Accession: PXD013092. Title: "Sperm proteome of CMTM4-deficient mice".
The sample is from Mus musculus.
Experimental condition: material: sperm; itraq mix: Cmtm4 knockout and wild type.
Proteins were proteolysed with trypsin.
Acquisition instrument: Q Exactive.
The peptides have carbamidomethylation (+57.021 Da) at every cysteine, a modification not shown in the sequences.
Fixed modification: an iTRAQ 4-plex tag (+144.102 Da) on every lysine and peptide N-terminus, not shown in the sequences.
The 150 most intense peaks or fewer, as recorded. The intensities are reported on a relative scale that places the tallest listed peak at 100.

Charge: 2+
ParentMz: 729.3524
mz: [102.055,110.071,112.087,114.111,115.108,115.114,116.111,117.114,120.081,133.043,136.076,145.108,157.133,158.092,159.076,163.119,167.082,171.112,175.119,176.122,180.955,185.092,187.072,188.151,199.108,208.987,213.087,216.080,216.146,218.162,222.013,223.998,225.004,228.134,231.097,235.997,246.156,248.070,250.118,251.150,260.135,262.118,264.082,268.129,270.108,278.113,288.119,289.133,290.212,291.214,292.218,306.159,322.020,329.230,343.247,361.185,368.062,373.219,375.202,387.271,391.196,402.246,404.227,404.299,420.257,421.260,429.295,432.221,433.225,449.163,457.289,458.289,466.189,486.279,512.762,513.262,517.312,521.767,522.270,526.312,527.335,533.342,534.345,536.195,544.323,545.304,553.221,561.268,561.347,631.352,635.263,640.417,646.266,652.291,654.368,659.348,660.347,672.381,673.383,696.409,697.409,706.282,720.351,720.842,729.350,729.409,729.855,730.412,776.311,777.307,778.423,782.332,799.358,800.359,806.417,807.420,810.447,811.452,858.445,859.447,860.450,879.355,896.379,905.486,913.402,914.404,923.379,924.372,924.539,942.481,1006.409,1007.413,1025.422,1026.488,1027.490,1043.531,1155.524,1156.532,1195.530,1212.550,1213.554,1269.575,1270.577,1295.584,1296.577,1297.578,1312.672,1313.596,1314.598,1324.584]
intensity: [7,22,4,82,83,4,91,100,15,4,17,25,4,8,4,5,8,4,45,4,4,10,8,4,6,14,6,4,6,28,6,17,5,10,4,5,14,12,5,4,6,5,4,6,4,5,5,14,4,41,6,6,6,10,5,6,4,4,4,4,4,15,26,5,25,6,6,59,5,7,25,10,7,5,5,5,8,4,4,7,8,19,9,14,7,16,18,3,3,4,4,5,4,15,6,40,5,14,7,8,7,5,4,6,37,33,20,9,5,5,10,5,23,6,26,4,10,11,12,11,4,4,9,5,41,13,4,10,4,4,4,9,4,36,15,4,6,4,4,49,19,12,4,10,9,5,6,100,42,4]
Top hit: TGELNFVSCMR
Match probability: 0.99
PTMs: only the fixed ones
Elemental formula: C58[13C]3H100N17[15N]O19S2
Calculated monoisotopic mass: 1456.6925 Da
Precursor mass error: -1.5 ppm
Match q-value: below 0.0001
Order taken from the database: none
Peak assignments: 102.055 (E immonium) | 112.087 (R-NH3 immonium) | 114.111 (reporter) | 115.108 (reporter) | 115.114 (reporter) | 116.111 (reporter) | 117.114 (reporter) | 120.081 (F immonium) | 133.043 (C(cam) immonium) | 145.108 (cleaved tag) | 158.092 (y1-NH3) | 159.076 (int(GE-CO)) | 175.119 (y1) | 176.122 (y1 13C) | 187.072 (int(GE)) | 218.162 (a1) | 228.134 (int(LN)) | 246.156 (b1) | 248.070 (int(SC)) | 262.118 (int(NF)) | 289.133 (y2-NH3) | 306.159 (y2) | 361.185 (int(NFV)) | 375.202 (int(LNF)) | 404.227 (a3) | 432.221 (b3) | 433.225 (b3 13C) | 449.163 (y3-NH3) | 466.189 (y3) | 517.312 (a4) | 536.195 (y4-NH3) | 545.304 (b4) | 553.221 (y4) | 631.352 (a5) | 635.263 (y5-NH3) | 652.291 (y5) | 659.348 (b5) | 660.347 (b5 13C) | 720.351 (p-H2O^2) | 720.842 (p-NH3^2) | 729.350 (p^2) | 729.855 (p^2 13C) | 778.423 (a6) | 782.332 (y6-NH3) | 799.358 (y6) | 800.359 (y6 13C) | 806.417 (b6) | 807.420 (b6 13C) | 896.379 (y7-NH3) | 905.486 (b7) | 913.402 (y7) | 914.404 (y7 13C) | 1026.488 (y8) | 1027.490 (y8 13C) | 1155.524 (y9) | 1156.532 (y9 13C) | 1195.530 (y10-NH3) | 1212.550 (y10) | 1213.554 (y10 13C)